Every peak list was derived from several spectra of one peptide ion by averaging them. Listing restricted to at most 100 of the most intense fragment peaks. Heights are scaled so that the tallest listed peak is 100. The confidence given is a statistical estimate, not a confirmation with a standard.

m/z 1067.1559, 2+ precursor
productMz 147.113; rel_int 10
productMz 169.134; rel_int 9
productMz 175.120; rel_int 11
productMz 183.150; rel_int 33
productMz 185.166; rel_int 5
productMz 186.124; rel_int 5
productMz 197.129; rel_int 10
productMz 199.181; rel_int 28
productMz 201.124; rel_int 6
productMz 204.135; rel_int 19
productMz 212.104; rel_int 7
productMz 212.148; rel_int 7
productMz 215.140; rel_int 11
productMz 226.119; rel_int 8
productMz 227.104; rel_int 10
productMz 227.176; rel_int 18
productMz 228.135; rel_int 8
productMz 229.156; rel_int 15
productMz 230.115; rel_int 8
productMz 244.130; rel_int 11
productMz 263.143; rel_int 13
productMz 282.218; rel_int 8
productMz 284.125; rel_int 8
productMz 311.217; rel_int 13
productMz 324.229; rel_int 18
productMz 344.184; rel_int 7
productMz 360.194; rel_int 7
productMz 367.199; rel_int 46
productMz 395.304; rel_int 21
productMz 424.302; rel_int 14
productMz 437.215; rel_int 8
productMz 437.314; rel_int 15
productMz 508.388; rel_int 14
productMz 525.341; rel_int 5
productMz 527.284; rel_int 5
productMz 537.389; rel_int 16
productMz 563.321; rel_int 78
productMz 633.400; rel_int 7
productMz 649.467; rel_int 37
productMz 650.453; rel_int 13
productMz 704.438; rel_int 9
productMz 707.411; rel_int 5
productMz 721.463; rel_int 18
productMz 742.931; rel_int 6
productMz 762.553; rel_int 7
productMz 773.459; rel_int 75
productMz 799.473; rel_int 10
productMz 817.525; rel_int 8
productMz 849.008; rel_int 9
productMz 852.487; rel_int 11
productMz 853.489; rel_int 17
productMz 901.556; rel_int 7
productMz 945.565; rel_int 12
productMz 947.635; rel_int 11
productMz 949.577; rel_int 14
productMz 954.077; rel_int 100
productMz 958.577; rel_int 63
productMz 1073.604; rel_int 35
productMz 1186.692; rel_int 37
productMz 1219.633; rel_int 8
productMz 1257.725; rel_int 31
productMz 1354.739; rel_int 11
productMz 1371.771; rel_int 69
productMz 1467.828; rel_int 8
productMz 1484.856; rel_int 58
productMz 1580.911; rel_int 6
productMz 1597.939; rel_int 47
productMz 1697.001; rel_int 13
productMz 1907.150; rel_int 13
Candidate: LIPLVILNALDGKPLPVYGK
Posterior probability: 99%
Other contenders: none close
Modifications: none; Molecular formula: C103H173N23O25; Intensity explained: 73%
Fragment assignments:
* 147.113 = y1
* 204.135 = y2
* 367.199 = y3
* 563.321 = y5
* 773.459 = y7
* 901.556 = y8
* 958.577 = y9
* 1073.604 = y10
* 1186.692 = y11
* 1257.725 = y12
* 1371.771 = y13
* 1484.856 = y14
* 742.931 = y14^2
* 1597.939 = y15
* 799.473 = y15^2
* 1697.001 = y16
* 849.008 = y16^2
* 1907.150 = y18
* 954.077 = y18^2
* 227.176 = b2
* 324.229 = b3
* 437.314 = b4
* 649.467 = b6
* 762.553 = b7
* 947.635 = b9
* 186.124 = y2-18
* 1354.739 = y13-17
* 1467.828 = y14-17
* 1580.911 = y15-17
* 945.565 = y18-17^2
* 199.181 = a2
* 169.134 = internal PV-28
* 197.129 = internal PV
* 228.135 = internal LN
* 263.143 = internal VY
* 360.194 = internal PVY

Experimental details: organism=Escherichia coli. MS/MS fragmentation: HCD.